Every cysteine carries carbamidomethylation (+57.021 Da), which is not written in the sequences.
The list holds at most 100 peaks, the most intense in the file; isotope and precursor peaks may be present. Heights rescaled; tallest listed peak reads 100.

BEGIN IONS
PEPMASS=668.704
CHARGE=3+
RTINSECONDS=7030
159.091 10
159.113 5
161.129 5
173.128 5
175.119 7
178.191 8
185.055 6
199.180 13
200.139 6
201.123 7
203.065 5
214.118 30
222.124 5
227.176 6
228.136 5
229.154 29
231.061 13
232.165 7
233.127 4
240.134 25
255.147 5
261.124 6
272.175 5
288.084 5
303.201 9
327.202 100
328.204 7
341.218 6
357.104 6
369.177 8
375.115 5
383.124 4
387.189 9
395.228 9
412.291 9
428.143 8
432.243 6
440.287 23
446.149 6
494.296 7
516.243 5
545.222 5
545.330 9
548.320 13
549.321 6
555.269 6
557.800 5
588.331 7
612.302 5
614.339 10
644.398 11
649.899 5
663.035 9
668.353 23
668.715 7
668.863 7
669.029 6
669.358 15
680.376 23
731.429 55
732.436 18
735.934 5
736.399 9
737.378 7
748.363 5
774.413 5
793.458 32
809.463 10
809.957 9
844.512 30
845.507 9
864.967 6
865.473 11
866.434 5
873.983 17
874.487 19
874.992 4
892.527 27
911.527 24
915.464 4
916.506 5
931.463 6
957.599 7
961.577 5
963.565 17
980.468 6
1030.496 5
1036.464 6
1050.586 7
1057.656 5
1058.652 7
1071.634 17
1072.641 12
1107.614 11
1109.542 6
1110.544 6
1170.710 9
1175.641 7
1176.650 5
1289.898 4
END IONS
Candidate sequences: unassigned
Measured neutral mass: 2003.090 Da

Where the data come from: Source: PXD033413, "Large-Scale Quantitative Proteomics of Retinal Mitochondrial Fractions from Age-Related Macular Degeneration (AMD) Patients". Origin (species): Homo sapiens. Sample conditions: material: retinal pigment epithelium, organelle-enriched fraction; clinical group: early AMD (Minnesota Grading System stage 2). Enzyme: trypsin. MS instrument: Orbitrap Fusion Lumos.